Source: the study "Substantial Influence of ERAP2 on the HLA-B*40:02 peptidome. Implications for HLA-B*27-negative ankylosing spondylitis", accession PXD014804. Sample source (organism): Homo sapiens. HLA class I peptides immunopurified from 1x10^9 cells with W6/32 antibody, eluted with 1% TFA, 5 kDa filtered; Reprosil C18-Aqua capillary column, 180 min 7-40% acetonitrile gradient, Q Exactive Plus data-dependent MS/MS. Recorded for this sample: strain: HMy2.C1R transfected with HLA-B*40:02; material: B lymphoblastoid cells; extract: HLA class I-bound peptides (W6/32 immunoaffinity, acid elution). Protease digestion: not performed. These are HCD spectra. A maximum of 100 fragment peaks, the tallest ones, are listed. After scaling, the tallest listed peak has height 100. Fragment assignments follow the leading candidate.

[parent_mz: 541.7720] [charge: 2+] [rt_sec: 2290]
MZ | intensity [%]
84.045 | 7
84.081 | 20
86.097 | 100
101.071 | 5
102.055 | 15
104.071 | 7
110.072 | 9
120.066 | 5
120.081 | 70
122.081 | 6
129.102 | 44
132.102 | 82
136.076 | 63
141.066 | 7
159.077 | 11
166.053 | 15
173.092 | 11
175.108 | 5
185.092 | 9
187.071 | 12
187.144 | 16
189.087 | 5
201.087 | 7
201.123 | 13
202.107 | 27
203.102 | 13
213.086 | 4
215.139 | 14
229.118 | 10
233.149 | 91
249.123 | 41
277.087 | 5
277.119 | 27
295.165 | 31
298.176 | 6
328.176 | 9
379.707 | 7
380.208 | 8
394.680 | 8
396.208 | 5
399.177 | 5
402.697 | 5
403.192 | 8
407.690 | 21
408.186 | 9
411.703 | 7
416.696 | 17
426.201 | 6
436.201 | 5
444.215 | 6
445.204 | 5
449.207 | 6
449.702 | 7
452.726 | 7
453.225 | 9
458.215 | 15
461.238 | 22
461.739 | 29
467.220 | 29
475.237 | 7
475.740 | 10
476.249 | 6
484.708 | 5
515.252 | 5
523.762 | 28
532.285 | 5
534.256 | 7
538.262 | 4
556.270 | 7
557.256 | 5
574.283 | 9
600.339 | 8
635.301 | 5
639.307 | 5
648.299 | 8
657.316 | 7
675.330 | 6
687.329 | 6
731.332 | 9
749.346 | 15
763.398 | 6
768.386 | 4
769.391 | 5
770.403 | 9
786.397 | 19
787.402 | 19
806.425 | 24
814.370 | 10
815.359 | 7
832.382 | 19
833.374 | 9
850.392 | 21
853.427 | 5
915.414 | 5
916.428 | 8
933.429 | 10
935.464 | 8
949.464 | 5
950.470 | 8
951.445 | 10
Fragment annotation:
84.05,immonium E-H2O
84.08,immonium K-NH3
86.10,immonium L/I
102.06,immonium E
120.08,immonium F
132.10,y1
175.11,int TT-CO
185.09,int TT-H2O
203.10,int TT
215.14,y2-H2O
233.15,y2
249.12,a2
277.12,b2
416.70,b7-H2O(2+)
467.22,b8-H2O(2+)
534.26,b4
648.30,b5
731.33,b6-H2O
749.35,b6
806.43,y7
832.38,b7-H2O
833.37,b7-NH3
850.39,b7
933.43,b8-H2O
935.46,y8
951.45,b8
ID: FEKENTTTI
P(correct): 99%
Modified residues: none; Chemical formula: C47H75N11O18; Precursor error: +0.3 ppm; Matched intensity: 47%; Cleavages seen: 7 of 8; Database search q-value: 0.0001